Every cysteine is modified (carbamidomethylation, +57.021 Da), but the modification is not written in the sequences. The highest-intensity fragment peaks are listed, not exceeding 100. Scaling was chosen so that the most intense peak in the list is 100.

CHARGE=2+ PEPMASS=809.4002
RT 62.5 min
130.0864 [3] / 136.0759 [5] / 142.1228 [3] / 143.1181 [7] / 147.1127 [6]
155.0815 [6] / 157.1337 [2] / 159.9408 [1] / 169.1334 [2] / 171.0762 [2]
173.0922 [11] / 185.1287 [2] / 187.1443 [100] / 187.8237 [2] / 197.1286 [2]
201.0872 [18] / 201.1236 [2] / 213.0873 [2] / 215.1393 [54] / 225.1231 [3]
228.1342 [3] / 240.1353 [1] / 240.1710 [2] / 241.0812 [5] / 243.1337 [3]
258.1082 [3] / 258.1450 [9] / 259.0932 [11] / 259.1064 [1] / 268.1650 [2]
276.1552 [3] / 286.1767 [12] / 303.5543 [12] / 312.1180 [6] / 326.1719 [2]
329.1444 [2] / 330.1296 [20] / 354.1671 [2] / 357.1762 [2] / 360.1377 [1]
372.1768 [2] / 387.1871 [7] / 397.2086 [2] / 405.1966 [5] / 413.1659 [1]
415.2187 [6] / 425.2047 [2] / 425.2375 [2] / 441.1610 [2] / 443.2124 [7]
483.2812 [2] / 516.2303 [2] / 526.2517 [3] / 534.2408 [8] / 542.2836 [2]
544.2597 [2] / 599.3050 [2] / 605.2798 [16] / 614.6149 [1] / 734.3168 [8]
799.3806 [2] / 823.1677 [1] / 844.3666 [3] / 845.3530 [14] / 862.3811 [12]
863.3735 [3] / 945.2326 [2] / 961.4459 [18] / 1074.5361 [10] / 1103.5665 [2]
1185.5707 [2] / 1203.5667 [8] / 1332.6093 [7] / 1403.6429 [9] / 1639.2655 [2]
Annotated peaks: 147.1127 = y1 +K | 276.1552 = y2 +E | 405.1966 = y3 +E | 534.2408 = y4 +E | 605.2798 = y5 +A | 734.3168 = y6 +E | 862.3811 = y7 +Q | 961.4459 = y8 +V | 1074.5361 = y9 +L | 1203.5667 = y10 +E | 1332.6093 = y11 +E | 1403.6429 = y12 +A | 215.1393 = b2 +TL | 286.1767 = b3 +A | 415.2187 = b4 +E | 544.2597 = b5 +E | 130.0864 = y1-NH3 | 258.1450 = y2-H2O | 387.1871 = y3-H2O | 516.2303 = y4-H2O | 844.3666 = y7-H2O | 845.3530 = y7-NH3 | 1185.5707 = y10-H2O | 197.1286 = b2-H2O | 268.1650 = b3-H2O | 397.2086 = b4-H2O | 526.2517 = b5-H2O | 187.1443 = a2 | 157.1337 = int. LA-CO | 173.0922 = int. AE-CO | 185.1287 = int. LA | 201.0872 = int. AE | 225.1231 = int. EL-H2O | 228.1342 = int. VQ | 241.0812 = int. EE-H2O | 243.1337 = int. EL | 258.1082 = int. QE | 259.0932 = int. EE | 312.1180 = int. AEE-H2O | 329.1444 = int. QEA | 330.1296 = int. AEE | 354.1671 = int. EEL-H2O | 357.1762 = int. VQE | 372.1768 = int. EEL | 443.2124 = int. LAEE
First choice: TLAEELVQEAEEEK - 99%
Modifications: none | Calculated monoisotopic mass: 1616.7781 Da | Error: +4.8 ppm | Share of listed intensity explained: 85% | Bond coverage: 12 of 13 | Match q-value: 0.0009 | Protein: Olfactomedin like 1 (OLFML1, F6QLR9) | Protein positions: 118-131 | Precursor neutral mass: 1616.786 Da

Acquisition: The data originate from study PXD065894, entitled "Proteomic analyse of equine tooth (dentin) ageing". Sampled organism(s): Equus caballus. The sample: material: dentin. Peptides were generated by digestion with trypsin. Instrument | Q Exactive HF.